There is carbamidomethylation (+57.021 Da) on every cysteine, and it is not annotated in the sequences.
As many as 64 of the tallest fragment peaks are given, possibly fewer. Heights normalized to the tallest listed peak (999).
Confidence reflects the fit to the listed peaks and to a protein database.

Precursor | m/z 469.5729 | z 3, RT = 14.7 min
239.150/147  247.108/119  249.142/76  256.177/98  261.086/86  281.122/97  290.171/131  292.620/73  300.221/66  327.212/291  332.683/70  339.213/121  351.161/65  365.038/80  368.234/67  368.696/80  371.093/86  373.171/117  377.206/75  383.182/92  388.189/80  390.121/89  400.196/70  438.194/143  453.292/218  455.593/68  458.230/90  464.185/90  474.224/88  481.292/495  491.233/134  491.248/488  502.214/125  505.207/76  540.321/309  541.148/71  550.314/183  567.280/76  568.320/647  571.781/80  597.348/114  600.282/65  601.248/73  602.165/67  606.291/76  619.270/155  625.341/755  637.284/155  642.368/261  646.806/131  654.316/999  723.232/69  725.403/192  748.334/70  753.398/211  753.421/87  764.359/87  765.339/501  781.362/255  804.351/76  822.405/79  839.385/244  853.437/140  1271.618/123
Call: VRAPGSGQYNETK
Match probability: 0.99
Molecular formula: C59H95N19O21
Error: +1.3 ppm
Matched intensity: 57%
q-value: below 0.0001
From protein: Lipoyl synthase (lipA, B8GW82)
Protein positions: 40-52
Observed mass: 1405.697 Da
Interpreted peaks:
b2-NH3: 239.150
b2: 256.177
b3: 327.212
b8-NH3(2+): 368.696
y3: 377.206
a5: 453.292
y4-NH3: 474.224
b5: 481.292
y4: 491.248
b6-H2O: 550.314
b6: 568.320
a7: 597.348
b7: 625.341
y5-NH3: 637.284
y5: 654.316
a8: 725.403
b8: 753.398
y6-H2O: 764.359
y6-NH3: 765.339
y7: 839.385

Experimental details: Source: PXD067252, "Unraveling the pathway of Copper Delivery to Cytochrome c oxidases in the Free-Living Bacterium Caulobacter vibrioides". Source species: Caulobacter vibrioides NA1000. Proteins were subjected to digestion with trypsin. Instrument: timsTOF Pro.